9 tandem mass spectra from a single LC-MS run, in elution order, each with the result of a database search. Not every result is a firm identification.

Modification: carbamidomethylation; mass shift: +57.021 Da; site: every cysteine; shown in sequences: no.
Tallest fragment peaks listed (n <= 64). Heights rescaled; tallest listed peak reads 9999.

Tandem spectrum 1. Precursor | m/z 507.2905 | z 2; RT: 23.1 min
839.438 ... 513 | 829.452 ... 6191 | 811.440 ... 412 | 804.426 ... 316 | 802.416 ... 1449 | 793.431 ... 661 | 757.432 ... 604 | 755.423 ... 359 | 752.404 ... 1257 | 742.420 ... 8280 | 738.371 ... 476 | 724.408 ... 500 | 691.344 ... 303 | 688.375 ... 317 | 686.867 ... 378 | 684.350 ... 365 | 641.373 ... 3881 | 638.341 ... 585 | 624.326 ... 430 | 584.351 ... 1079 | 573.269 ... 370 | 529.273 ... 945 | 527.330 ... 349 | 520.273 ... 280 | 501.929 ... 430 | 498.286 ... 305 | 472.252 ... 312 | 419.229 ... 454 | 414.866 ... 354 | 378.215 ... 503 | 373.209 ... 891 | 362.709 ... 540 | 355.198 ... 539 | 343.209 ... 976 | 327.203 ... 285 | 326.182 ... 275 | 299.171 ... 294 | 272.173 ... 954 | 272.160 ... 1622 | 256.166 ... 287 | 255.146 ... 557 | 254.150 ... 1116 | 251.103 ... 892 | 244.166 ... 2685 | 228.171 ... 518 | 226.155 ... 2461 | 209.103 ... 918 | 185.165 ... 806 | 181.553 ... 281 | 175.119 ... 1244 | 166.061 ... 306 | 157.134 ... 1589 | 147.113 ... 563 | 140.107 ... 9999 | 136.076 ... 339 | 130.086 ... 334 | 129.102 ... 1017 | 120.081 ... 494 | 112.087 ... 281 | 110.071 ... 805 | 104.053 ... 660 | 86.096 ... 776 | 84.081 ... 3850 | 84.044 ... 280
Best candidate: K(+56.03)STGGK(+56.03)APR, 85%
PTMs: propionylation on K1 and propionylation on K6
Molecular formula: C43H76N14O14
Monoisotopic mass: 1012.5665 Da
Matched intensity: 36%
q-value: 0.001
Stretches of unproven order: none
Assigned peaks:
112.09 → imm(R-17)
157.13 → a1
175.12 → y1
228.17 → int K(+56.03)A-28
244.17 → a2
254.15 → b2-18
255.15 → y2-17
256.17 → int K(+56.03)A
272.16 → b2
272.17 → y2
299.17 → int GGK(+56.03)
326.18 → y3-17
343.21 → y3
355.20 → b3-18
373.21 → b3
498.29 → prec-18^2
527.33 → y4
584.35 → y5
641.37 → y6
811.44 → y8-18
829.45 → y8

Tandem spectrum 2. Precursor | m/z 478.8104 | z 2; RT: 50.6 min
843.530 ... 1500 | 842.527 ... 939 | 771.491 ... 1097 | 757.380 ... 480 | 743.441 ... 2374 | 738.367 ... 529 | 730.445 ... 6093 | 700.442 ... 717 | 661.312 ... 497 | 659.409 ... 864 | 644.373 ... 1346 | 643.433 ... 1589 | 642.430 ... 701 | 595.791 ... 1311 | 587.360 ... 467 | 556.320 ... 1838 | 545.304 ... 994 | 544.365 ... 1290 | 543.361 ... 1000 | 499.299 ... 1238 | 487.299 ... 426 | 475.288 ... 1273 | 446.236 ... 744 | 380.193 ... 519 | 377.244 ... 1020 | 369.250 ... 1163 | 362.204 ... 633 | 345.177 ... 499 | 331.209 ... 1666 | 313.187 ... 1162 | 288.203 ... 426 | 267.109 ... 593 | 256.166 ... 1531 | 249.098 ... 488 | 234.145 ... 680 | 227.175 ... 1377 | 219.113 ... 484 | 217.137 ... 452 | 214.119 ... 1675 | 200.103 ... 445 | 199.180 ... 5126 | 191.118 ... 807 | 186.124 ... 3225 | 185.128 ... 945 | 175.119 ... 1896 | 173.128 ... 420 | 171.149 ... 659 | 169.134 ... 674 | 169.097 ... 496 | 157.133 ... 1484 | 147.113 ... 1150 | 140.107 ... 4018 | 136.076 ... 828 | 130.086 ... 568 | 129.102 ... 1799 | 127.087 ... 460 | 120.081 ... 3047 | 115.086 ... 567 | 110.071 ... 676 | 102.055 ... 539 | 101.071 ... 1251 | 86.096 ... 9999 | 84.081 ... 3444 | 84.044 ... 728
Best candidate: IIAK(+56.03)LQSK, 90%
PTMs: propionylation on K4
Molecular formula: C44H81N11O12
Monoisotopic mass: 955.6066 Da
Matched intensity: 43%
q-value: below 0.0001
From protein: ATP-dependent RNA helicase DHX15 (DHX15, O43143)
Stretches of unproven order: none
Assigned peaks:
84.04 → imm(Q-17)
84.08 → imm(K-17)
86.10 → imm(L/I)
101.07 → imm(Q)
129.10 → y1-18
130.09 → y1-17
147.11 → y1
199.18 → a2
227.18 → b2
234.15 → y2
345.18 → y3-17
362.20 → y3
369.25 → int IAK(+56.03)
475.29 → y4
659.41 → y5
730.45 → y6
843.53 → y7

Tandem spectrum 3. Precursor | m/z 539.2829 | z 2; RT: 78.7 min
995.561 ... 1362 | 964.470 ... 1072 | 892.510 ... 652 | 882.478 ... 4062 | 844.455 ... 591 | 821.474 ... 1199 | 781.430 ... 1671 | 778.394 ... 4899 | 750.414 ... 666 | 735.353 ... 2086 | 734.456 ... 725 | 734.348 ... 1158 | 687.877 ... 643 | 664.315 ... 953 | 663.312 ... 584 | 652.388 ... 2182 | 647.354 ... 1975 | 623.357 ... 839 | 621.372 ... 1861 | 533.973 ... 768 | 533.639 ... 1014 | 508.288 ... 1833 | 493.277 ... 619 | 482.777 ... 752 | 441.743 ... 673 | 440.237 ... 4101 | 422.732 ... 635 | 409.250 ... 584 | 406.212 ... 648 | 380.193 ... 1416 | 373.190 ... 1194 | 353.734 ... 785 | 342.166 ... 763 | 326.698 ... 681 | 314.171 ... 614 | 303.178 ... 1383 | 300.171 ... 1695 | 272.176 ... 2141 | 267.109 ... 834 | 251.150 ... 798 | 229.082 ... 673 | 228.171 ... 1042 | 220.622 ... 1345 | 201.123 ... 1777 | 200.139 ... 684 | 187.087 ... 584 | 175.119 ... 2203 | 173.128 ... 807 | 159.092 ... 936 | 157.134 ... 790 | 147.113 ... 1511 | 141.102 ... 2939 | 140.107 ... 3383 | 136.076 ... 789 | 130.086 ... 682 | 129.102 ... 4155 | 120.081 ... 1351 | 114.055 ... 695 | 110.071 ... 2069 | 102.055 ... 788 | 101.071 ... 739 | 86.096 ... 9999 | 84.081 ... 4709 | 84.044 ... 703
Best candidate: IWMGK(+56.03)MQK, 90%
PTMs: propionylation on K5
Molecular formula: C49H80N12O11S2
Monoisotopic mass: 1076.5511 Da
Matched intensity: 38%
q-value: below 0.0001
From protein: Serpin H1 (SERPINH1, P50454)
Stretches of unproven order: G4-K5, M6-Q7
Assigned peaks:
84.04 → imm(Q-17)
84.08 → imm(K-17)
86.10 → imm(L/I)
101.07 → imm(Q)
129.10 → y1-18
130.09 → y1-17
147.11 → y1
159.09 → imm(W)
272.18 → a2
300.17 → b2
373.19 → int MGK(+56.03)
406.21 → y3
647.35 → y5
778.39 → y6
964.47 → y7

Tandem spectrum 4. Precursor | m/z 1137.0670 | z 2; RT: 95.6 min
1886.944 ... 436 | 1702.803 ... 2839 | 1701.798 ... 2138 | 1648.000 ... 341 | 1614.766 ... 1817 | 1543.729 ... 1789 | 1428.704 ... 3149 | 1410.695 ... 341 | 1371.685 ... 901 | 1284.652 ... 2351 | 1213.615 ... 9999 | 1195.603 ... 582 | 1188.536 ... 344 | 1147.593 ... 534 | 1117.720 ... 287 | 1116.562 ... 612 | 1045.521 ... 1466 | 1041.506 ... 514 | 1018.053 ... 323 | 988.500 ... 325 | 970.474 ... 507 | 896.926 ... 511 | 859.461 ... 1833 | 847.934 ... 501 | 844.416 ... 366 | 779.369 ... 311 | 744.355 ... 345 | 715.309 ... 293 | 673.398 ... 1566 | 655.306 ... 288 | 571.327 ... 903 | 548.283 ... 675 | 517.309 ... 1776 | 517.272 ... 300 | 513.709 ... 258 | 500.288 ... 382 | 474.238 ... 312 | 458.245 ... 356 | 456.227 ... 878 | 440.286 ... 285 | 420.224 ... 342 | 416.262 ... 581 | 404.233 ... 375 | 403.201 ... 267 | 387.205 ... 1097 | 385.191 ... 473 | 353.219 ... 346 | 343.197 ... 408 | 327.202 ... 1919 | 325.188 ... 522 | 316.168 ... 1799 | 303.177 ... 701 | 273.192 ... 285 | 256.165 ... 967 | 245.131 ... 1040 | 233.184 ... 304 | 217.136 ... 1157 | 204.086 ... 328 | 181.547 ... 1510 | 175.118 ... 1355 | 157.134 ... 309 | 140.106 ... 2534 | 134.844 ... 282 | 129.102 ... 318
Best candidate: MLAAK(+56.03)SADGSAPAGEGEGVTLQR with an M+1 precursor, 90%
PTMs: propionylation on K5
Molecular formula: C94H158N28O35S
Monoisotopic mass: 2271.1165 Da
Matched intensity: 75%
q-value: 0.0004
From protein: Large neutral amino acids transporter small subunit 1 (SLC7A5, Q01650)
Stretches of unproven order: M1-L2, G16-E17, G18-V19
Assigned peaks:
175.12 → y1
217.14 → a2
245.13 → b2
256.17 → int AK(+56.03)
303.18 → y2
316.17 → b3
325.19 → int AK(+56.03)S-18
327.20 → int AAK(+56.03)
343.20 → int AK(+56.03)S
387.21 → b4
416.26 → y3
440.29 → int LAAK(+56.03)
517.31 → y4
571.33 → b5
673.40 → y6
844.42 → b8
859.46 → y8
988.50 → y9
1041.51 → b11-18
1045.52 → y10
1116.56 → y11
1195.60 → y12-18
1213.62 → y12
1284.65 → y13
1371.69 → y14
1410.70 → y15-18
1428.70 → y15
1543.73 → y16
1614.77 → y17
1701.80 → y18
1702.80 → y18 M+1

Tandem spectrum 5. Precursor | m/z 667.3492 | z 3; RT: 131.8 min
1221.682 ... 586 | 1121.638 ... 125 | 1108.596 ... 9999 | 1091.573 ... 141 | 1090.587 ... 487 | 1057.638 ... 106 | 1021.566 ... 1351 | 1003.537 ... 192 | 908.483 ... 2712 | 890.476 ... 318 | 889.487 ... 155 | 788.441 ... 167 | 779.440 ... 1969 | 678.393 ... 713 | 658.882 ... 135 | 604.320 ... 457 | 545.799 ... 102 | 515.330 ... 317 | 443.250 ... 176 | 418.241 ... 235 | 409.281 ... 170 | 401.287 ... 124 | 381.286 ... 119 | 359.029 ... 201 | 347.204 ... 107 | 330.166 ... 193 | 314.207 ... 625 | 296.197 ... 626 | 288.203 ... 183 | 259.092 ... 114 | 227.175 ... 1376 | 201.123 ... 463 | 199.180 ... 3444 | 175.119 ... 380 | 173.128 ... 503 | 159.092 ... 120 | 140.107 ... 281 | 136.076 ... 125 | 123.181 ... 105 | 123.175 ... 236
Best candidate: QAWQK(+56.03)ADINTK(+56.03)WAATR, 35%
Assigned peaks:
159.09 → imm(W)
175.12 → y1
347.20 → y3
418.24 → y4
604.32 → y5
788.44 → y6
889.49 → y7
1003.54 → y8

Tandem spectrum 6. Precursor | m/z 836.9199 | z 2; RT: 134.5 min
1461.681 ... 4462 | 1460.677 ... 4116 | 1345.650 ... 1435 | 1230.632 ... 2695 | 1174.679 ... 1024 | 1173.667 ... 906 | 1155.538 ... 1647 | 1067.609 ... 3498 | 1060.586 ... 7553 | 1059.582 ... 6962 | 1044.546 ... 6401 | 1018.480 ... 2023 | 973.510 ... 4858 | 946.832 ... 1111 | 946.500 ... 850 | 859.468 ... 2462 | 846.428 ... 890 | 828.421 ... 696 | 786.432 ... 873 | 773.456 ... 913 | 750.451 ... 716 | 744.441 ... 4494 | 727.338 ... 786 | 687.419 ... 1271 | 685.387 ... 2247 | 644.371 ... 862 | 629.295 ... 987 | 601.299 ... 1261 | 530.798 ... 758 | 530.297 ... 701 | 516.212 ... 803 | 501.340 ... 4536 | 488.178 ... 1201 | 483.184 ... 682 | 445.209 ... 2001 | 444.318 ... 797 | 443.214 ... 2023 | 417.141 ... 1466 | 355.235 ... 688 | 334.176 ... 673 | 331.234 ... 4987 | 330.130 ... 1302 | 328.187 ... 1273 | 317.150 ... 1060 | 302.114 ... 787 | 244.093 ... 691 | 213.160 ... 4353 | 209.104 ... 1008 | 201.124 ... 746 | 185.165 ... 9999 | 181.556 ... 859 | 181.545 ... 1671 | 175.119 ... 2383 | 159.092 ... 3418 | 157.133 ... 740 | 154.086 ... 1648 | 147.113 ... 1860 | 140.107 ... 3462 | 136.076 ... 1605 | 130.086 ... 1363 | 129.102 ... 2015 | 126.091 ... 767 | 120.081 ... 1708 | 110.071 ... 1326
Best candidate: IVDDWANDGWGLK(+56.03)K, 90%
PTMs: propionylation on K13
Molecular formula: C77H113N19O23
Monoisotopic mass: 1671.8257 Da
Matched intensity: 57%
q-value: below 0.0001
From protein: Calnexin (CANX, P27824)
Stretches of unproven order: I1-V2
Assigned peaks:
129.10 → y1-18
130.09 → y1-17
147.11 → y1
159.09 → imm(W)
185.17 → a2
213.16 → b2
302.11 → int DW
328.19 → b3
330.13 → int VDD
331.23 → y2
355.24 → int GLK(+56.03)
417.14 → int DDW
443.21 → b4
444.32 → y3
488.18 → int DDWA
501.34 → y4
516.21 → int VDDW
601.30 → a5
629.30 → b5
687.42 → y5
744.44 → y6
859.47 → y7
973.51 → y8
1044.55 → y9
1230.63 → y10
1345.65 → y11
1460.68 → y12
1461.68 → y12 M+1

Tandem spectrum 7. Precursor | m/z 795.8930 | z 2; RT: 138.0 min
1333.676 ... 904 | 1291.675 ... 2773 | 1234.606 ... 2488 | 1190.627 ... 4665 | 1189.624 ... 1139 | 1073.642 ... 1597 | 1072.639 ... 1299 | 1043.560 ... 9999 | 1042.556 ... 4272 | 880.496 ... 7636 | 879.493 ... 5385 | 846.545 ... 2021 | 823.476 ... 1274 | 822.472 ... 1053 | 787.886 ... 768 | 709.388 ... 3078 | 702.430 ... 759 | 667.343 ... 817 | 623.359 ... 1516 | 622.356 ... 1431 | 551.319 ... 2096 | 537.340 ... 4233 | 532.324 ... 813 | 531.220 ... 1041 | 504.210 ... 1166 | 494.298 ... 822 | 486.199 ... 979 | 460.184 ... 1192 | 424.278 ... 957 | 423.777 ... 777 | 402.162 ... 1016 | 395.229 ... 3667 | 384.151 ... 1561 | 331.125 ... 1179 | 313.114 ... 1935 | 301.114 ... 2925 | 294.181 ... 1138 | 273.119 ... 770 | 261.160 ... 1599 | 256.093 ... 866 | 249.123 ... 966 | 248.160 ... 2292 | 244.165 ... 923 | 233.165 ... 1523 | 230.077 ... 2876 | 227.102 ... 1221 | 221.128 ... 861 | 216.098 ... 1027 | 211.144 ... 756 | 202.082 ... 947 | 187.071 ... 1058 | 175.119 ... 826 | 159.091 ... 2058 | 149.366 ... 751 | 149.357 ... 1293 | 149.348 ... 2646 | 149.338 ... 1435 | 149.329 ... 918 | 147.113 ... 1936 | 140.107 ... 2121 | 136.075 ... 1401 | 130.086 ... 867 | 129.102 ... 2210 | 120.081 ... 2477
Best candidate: AN(+0.98)NTFYGLSAGVFTK, 95%
PTMs: deamidation on N2
Molecular formula: C73H107N17O23
Monoisotopic mass: 1589.7726 Da
Matched intensity: 39%
From protein: Aldehyde dehydrogenase 1A1 (ALDH1A1, P00352)
Stretches of unproven order: A1-N2
Assigned peaks:
120.08 → imm(F)
129.10 → y1-18
130.09 → y1-17
136.08 → imm(Y)
147.11 → y1
187.07 → b2
216.10 → int SAG
248.16 → y2
273.12 → a3
301.11 → b3
313.11 → int N(+0.98)NT-18
331.13 → int N(+0.98)NT
384.15 → b4-18
395.23 → y3
402.16 → b4
494.30 → y4
531.22 → b5-18
551.32 → y5
622.36 → y6
709.39 → y7
822.47 → y8
879.49 → y9
1042.56 → y10
1189.62 → y11

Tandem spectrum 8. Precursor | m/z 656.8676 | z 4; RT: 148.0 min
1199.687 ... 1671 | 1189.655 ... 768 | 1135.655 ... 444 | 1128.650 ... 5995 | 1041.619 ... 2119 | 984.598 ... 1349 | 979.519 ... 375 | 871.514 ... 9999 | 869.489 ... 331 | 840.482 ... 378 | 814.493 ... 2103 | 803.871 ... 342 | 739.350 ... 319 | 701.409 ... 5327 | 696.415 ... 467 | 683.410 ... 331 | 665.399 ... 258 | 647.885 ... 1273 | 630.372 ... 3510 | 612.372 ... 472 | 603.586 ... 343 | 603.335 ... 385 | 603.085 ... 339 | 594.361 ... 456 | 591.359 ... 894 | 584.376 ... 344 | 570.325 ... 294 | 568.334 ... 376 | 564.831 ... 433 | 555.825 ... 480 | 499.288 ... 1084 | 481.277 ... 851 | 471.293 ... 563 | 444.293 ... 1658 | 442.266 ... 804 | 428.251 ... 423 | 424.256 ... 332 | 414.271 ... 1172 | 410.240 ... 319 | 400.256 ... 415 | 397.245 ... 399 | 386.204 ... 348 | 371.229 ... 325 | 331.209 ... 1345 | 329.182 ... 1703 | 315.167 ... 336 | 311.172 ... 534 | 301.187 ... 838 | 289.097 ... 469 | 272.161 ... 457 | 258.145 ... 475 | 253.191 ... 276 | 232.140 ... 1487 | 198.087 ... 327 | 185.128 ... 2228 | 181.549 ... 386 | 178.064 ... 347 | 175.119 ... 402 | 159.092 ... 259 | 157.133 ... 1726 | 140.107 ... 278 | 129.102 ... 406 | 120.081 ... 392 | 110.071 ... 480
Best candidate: unassigned

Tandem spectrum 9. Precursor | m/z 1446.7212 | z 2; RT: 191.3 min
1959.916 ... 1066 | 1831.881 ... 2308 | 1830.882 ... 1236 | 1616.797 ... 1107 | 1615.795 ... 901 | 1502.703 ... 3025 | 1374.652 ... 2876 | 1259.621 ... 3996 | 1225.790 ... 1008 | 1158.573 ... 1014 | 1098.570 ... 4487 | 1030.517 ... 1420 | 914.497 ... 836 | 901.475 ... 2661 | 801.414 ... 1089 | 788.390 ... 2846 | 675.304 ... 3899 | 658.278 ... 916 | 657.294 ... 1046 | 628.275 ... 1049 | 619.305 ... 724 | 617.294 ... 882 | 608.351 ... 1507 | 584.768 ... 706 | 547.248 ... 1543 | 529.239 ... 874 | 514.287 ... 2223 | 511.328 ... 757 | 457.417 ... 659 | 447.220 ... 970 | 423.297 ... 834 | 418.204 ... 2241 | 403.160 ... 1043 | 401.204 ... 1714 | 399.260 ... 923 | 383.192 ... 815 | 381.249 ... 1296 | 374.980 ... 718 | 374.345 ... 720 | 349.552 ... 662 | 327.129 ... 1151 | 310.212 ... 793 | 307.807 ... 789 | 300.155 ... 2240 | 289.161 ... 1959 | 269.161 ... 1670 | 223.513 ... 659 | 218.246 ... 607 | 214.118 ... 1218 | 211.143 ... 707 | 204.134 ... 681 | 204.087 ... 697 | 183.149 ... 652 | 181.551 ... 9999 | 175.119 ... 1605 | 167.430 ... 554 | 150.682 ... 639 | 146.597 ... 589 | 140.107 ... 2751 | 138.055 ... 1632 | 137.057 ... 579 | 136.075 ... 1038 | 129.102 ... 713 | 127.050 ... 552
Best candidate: LTK(+56.03)DFSALESQLQDTQELLQEENR with an M+1 precursor, 90%
PTMs: propionylation on K3
Molecular formula: C123H199N33O47
Monoisotopic mass: 2890.4196 Da
Matched intensity: 53%
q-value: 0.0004
From protein: Myosin-9 (MYH9, P35579)
Stretches of unproven order: L1-K3, F5-L8, S10-Q11
Assigned peaks:
175.12 → y1
289.16 → y2
300.16 → int K(+56.03)D
381.25 → b3-18
383.19 → int TK(+56.03)D-18
399.26 → b3
401.20 → int TK(+56.03)D
418.20 → y3
447.22 → int K(+56.03)DF
514.29 → b4
529.24 → y4-18
547.25 → y4
657.29 → y5-18
658.28 → y5-17
675.30 → y5
788.39 → y6
801.41 → b7-18
901.48 → y7
914.50 → b8-18
1030.52 → y8
1158.57 → y9
1259.62 → y10
1374.65 → y11
1502.70 → y12
1615.80 → y13
1616.80 → y13 M+1
1830.88 → y15
1831.88 → y15 M+1
1959.92 → y16

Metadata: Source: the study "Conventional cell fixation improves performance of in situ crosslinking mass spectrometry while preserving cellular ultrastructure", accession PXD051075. The study covers Escherichia coli and Homo sapiens. Sample details: strain: A549; material: cells; treatment: 4% formaldehyde fixation; dose: 1 mM labeling reagent; time: 30 min labeling; medium: Ham's F-12K with 10% FBS. Peptides were generated by digestion with trypsin. Fragment spectra were generated by HCD and measured on Orbitrap Eclipse.